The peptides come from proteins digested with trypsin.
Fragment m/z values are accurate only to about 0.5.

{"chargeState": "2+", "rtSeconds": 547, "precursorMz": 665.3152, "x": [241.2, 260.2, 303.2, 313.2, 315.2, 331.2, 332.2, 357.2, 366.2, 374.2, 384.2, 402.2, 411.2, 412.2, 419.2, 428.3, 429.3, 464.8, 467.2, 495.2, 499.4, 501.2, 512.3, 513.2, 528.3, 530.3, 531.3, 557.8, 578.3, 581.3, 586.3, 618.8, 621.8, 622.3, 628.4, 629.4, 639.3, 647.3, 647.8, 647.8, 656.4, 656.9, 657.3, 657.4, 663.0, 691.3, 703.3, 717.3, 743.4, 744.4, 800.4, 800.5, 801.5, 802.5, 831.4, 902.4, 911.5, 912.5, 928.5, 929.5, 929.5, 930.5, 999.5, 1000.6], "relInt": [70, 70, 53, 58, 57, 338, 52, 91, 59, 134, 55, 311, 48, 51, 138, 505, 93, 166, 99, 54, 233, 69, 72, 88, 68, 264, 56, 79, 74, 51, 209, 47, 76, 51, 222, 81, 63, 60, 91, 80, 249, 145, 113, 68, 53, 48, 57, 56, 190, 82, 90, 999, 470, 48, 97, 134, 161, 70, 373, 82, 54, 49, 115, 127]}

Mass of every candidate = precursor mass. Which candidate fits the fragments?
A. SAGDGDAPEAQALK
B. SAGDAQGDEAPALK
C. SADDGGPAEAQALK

Answer: B
How many b and y ions match? 8 for A, 17 for B and 9 for C.

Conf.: very high
Peak labels: 260.2 y2+, 303.2 a4+, 313.2 b4-H2O+, 331.2 b4+, 374.2 a5+, 384.2 b5-H2O+, 402.2 b5+, 428.3 y4+, 429.3 y4+ isotope, 464.8 y9++, 499.4 y5+, 512.3 b6-H2O+, 513.2 b6-NH3+, 530.3 b6+, 531.3 b6+ isotope, 557.8 y11++, 586.3 y12++, 621.8 y13++, 628.4 y6+, 629.4 y6+ isotope, 656.4 precursor-H2O++, 743.4 y7+, 744.4 y7+ isotope, 800.5 y8+, 801.5 y8+ isotope, 831.4 b9+, 902.4 b10+, 911.5 y9-NH3+, 912.5 y9-NH3+ isotope, 928.5 y9+, 929.5 y9+ isotope, 999.5 y10+